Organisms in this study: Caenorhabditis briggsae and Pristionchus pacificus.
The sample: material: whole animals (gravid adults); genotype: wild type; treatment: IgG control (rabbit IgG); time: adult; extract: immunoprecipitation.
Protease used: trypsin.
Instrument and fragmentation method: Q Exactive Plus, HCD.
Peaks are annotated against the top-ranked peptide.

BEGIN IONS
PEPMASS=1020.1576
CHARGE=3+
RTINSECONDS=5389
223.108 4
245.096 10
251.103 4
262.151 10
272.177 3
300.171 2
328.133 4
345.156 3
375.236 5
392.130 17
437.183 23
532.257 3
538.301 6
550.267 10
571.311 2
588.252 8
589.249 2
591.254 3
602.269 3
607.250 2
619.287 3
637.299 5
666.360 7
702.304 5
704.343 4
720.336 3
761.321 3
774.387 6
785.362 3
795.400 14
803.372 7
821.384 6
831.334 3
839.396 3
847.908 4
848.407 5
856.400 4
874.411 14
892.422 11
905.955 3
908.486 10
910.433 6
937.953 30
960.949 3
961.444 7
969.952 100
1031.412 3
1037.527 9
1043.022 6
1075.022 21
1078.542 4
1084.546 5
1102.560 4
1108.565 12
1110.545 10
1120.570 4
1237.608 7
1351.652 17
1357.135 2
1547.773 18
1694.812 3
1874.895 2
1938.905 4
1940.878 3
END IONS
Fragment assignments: 969.952 [y16(2+)], 937.953 [y16-CH4SO(2+)], 437.183 [b3], 1075.022 [y18(2+)], 1547.773 [y13], 392.130 [PM[Oxidation]M[Oxidation] internal], 1351.652 [y11], 795.400 [y6], 1108.565 [y9], 892.422 [b8-H2O], 262.151 [y2], 245.096 [PM[Oxidation] internal], 908.486 [y7], 1110.545 [y19(2+)], 550.267 [b4], 1037.527 [y8], 588.252 [PM[Oxidation]M[Oxidation]PV internal], 666.360 [y5], 961.444 [y16-NH3(2+)], 1237.608 [y10], 821.384 [b7-H2O], 1043.022 [y18-CH4SO(2+)], 538.301 [y4], 774.387 [y13(2+)], 910.433 [b8], 375.236 [y3], 637.299 [b5], 848.407 [y14(2+) iso1], 251.103 [b2], 1938.905 [y16], 1078.542 [y19-CH4SO(2+)], 1102.560 [b10-H2O], 847.908 [y14(2+)], 1120.570 [b10], 223.108 [a2], 720.336 [b6-H2O], 1694.812 [y14], 839.396 [b7], 602.269 [PIPM[Oxidation]M[Oxidation] internal], 960.949 [y16-H2O(2+)], 619.287 [b5-H2O], 532.257 [b4-H2O], 272.177 [WL-CO internal], 1874.895 [y16-CH4SO], 300.171 [WL internal]
Matches:
1) SYWLSTTAPIPM[Oxidation]M[Oxidation]PVNEAEIEQYISR - 99%
Modifications: oxidation on M12 and oxidation on M13; Molecular formula: C136H208N32O44S2; Theoretical neutral mass: 3057.4464 Da; Bond coverage: 19 of 25; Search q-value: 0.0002; Organism: Pristionchus pacificus